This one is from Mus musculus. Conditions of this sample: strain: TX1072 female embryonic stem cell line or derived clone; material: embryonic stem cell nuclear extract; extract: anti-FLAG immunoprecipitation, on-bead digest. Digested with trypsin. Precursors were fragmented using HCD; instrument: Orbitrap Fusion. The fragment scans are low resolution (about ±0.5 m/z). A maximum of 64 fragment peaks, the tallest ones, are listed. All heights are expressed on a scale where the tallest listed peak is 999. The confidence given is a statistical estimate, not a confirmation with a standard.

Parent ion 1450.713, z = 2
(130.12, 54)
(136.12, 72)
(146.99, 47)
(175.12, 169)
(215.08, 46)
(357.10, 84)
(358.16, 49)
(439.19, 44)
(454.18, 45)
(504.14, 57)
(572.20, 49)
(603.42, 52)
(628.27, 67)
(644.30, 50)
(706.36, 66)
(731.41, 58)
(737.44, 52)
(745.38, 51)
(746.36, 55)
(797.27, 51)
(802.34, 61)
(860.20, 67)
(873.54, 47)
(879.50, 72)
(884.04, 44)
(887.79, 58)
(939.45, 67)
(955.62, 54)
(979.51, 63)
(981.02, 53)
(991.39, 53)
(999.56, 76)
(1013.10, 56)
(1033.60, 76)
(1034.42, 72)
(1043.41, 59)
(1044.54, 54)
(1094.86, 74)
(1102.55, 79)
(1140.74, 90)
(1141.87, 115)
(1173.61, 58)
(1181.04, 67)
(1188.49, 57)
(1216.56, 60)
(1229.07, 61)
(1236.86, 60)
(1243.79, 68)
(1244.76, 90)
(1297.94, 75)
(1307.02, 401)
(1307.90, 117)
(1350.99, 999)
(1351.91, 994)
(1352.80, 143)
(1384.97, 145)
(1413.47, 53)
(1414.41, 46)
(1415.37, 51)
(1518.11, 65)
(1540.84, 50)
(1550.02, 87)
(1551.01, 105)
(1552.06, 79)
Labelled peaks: -
Best match: not identified